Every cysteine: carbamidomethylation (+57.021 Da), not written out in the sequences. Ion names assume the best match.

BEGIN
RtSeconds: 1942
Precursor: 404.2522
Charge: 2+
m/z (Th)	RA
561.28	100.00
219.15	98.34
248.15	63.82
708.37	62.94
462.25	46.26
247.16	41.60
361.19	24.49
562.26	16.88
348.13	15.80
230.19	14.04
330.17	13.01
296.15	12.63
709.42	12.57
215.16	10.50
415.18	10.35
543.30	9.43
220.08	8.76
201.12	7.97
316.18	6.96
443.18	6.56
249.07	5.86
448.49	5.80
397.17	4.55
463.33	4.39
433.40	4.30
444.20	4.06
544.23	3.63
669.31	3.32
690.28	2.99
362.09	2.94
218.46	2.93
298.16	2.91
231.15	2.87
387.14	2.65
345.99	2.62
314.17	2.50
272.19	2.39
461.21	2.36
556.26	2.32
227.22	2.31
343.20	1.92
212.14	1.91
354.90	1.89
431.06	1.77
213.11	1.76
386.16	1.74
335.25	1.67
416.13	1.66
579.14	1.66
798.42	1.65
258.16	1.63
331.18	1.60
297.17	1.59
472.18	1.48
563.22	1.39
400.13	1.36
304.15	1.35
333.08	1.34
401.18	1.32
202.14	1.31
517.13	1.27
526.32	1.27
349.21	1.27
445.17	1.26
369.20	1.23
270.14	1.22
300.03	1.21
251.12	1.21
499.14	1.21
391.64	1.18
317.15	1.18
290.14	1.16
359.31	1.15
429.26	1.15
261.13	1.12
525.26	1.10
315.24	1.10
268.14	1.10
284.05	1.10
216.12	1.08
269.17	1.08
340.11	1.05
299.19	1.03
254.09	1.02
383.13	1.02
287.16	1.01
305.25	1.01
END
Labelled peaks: 561.28 = y5; 219.15 = a2; 248.15 = y2; 708.37 = y6; 462.25 = y4; 247.16 = b2; 361.19 = y3; 562.26 = y5 M+1; 230.19 = y2-H2O; 709.42 = y6 M+1; 543.30 = y5-H2O; 463.33 = y4 M+1; 690.28 = y6-H2O; 362.09 = y3 M+1
Best hit: VFVTITK (almost certain, 99%)
PTMs: none | Molecular formula: C39H66N8O10 | Calculated mass: 806.4902 Da | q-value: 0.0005 | Taxon: Bacillus subtilis | Order not shown by the fragments: T6-K7

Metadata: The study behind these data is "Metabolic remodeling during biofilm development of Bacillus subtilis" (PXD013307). Biological source: Bacillus subtilis subsp. subtilis NCIB 3610 = ATCC 6051 = DSM 10. Experimental condition: strain: NCIB 3610; material: pellicle biofilm cells; time: 32 h. Protease used: trypsin. Method used for fragmentation: HCD. Fragment masses are of low resolution, good to about 0.5 m/z.